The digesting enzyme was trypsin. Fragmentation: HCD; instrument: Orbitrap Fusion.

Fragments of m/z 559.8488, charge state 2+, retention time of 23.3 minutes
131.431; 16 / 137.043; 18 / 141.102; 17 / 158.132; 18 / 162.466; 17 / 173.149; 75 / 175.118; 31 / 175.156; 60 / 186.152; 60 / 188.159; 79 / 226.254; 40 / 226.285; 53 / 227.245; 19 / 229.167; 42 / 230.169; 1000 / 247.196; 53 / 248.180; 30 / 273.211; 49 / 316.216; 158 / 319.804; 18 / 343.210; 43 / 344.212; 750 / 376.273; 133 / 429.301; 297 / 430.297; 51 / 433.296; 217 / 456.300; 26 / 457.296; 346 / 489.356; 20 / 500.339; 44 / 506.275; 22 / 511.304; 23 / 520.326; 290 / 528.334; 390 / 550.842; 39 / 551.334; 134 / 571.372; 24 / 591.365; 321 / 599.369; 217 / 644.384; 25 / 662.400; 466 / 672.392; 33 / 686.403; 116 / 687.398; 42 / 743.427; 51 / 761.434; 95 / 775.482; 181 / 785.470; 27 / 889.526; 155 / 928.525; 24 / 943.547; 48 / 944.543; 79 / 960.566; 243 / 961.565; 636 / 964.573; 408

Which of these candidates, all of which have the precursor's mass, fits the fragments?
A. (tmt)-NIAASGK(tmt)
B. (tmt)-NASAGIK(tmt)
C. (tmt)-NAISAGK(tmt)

(A)

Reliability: high, 99%
Peak assignments:
230.169,whole tag
344.212,b1
662.400,y5
528.334,b3
457.296,b2
591.365,y4
429.301,a2
520.326,y3
599.369,b4
433.296,y2
775.482,y6
316.216,a1
551.334,prec-NH3++
376.273,y1
686.403,b5
743.427,b6
500.339,a3
550.842,prec-H2O++
644.384,y5-H2O
571.372,a4
511.304,b3-NH3